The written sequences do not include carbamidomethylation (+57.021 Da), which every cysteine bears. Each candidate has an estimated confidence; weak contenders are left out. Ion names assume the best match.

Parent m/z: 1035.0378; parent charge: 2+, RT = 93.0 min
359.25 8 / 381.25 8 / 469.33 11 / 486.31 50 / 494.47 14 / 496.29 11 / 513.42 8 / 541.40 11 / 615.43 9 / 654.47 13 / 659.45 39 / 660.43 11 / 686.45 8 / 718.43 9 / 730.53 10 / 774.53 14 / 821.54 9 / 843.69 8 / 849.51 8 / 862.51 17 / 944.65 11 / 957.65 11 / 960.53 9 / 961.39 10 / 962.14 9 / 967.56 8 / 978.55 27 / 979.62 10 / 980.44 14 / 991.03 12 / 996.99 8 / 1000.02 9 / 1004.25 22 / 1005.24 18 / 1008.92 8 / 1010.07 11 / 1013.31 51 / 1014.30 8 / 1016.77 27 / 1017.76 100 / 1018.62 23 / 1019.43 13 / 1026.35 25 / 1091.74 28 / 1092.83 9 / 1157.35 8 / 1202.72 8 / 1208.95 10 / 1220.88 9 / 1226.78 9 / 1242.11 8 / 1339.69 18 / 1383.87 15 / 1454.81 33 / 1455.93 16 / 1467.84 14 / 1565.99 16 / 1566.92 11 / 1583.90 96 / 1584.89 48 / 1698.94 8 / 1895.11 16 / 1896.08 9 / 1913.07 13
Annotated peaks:
1583.90 → y13
486.31 → b4
1584.89 → y13 isotope
1454.81 → y12
1091.74 → y9
978.55 → b8
1026.35 → precursor-H2O^2
1339.69 → b11
1895.11 → b16
1455.93 → y12 isotope
1383.87 → y11
1467.84 → b12
1913.07 → y16
469.33 → b4-NH3
730.53 → y6
979.62 → b8 isotope
1220.88 → y10
1896.08 → b16 isotope
960.53 → b8-H2O
1226.78 → b10
821.54 → a7
1092.83 → y9 isotope
615.43 → b5
1202.72 → y10-H2O
359.25 → y3
1698.94 → y14
843.69 → y7
686.45 → b6
849.51 → b7
Suggested sequence: RITDEAYETFLKNEIAR
Probability correct: 99%
PTMs: none | Formula: C91H145N25O30 | Precursor mass error: +1.0 ppm | Matched intensity: 48% | Bonds covered: 12 of 16 | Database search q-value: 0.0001 | Observed mass: 2068.061 Da

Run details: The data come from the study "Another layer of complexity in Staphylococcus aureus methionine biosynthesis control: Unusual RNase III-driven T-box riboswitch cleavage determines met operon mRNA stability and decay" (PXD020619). The sample was sourced from Staphylococcus aureus subsp. aureus str. Newman. Digestion protease: trypsin. The fragments were produced by CID. Fragment masses are of low resolution, good to about 0.5 m/z.